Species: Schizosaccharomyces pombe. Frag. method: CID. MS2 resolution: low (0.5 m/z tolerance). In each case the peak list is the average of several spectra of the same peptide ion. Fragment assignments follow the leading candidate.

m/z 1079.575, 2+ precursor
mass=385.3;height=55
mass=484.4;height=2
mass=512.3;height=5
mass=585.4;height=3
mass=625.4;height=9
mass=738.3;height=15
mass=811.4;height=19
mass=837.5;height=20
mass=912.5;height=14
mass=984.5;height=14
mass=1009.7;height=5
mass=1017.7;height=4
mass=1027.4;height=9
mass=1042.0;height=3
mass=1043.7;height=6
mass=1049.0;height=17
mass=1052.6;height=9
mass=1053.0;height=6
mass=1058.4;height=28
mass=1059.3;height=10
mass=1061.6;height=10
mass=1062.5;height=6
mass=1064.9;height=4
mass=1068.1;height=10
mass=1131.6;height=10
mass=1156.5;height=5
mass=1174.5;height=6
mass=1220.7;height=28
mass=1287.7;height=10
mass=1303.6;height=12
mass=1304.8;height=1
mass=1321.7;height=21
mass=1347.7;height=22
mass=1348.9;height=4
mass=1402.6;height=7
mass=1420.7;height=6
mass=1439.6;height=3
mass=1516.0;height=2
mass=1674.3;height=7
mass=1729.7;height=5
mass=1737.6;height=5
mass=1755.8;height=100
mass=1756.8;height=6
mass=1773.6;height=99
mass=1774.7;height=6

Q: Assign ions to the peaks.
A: 385.3 y3 +PLR; 484.4 y4 +V; 585.4 y5 +T; 811.4 y7 +PE; 912.5 y8 +T; 1027.4 y9 +D; 1174.5 y10 +F; 1321.7 y11 +F; 1420.7 y12 +V; 512.3 b5; 625.4 b6 +L; 738.3 b7 +I; 837.5 b8 +V; 984.5 b9 +F; 1131.6 b10 +F; 1347.7 b12 +DT; 1773.6 b16; 1009.7 y9-18; 1156.5 y10-18; 1303.6 y11-18; 1402.6 y12-18; 1516.0 y13-18; 1755.8 b16-18; 1774.7 b16 M+1

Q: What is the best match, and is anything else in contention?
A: Q[Gln->pyro-Glu]LTDALIVFFDTPETVPLR
Match probability: 0.99

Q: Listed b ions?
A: b5, b6, b7, b8, b9, b10, b12 and b16.